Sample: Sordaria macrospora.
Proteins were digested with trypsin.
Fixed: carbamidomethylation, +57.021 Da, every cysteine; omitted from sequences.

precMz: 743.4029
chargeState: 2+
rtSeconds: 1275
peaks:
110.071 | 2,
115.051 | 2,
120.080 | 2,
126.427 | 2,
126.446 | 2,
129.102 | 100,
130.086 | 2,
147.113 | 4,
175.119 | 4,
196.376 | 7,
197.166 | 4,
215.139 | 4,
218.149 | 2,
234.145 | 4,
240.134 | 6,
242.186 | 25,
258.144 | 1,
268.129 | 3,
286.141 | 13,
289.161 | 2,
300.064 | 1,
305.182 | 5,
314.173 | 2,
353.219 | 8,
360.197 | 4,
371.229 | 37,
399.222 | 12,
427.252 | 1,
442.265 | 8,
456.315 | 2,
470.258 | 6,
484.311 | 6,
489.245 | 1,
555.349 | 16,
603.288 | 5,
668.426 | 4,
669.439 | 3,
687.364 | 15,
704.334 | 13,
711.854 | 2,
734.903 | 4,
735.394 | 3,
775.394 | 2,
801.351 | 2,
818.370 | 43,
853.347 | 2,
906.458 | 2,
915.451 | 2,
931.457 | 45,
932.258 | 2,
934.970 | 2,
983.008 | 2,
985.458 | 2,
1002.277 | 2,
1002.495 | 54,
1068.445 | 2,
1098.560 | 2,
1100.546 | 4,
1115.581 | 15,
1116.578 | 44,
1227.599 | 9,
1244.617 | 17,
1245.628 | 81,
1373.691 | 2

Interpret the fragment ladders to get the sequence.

At charge 2+, a precursor m/z of 743.4029 gives a neutral mass of 1484.791 Da.

Take water plus a proton (19.018) as the start and read the y series from the C-terminus:
y1 175.119: +156.101 = R
y2 289.161: +114.042 = N
y3 360.197: +71.036 = A
y4 489.245: +129.048 = E
y5 603.288: +114.043 = N
y6 704.334: +101.046 = T
y7 818.370: +114.036 = N
y8 931.457: +113.087 = L/I
y9 1002.495: +71.038 = A
y10 1115.581: +113.086 = L/I
y11 1244.617: +129.036 = E
Whole peptide (MH+) minus the last y ion: 241.18 = a gap, perhaps K + L/I

Reading the b ions from the N-terminus, with a proton (1.007) as the start:
b2 242.186: +241.179 = a gap, perhaps K + L/I
b3 371.229: +129.043 = E
b4 484.311: +113.082 = L/I
b5 555.349: +71.038 = A
b6 668.426: +113.077 = L/I

So far the sequence reads (241.179 Da)ELALNTNEANR, with masses in place of the unread parts. Each L may be isoleucine.

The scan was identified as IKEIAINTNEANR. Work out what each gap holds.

The gap of 241.179 is IK, calculated 241.179.
Calculated mass 1484.795 Da; observed 1484.791 Da.

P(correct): 0.99
Peak labels: 175.119 (y1+), 289.161 (y2+), 360.197 (y3+), 489.245 (y4+), 603.288 (y5+), 704.334 (y6+), 818.370 (y7+), 931.457 (y8+), 1002.495 (y9+), 1115.581 (y10+), 1244.617 (y11+), 242.186 (b2+), 371.229 (b3+), 484.311 (b4+), 555.349 (b5+), 668.426 (b6+), 442.265 (b8++), 801.351 (y7-NH3+), 985.458 (y9-NH3+), 1098.560 (y10-NH3+), 1227.599 (y11-NH3+), 353.219 (b3-H2O+), 456.315 (a4+), 734.903 (parent-NH3++), 240.134 (int. KE-H2O), 258.144 (int. KE), 314.173 (int. EIA), 427.252 (int. EIAI)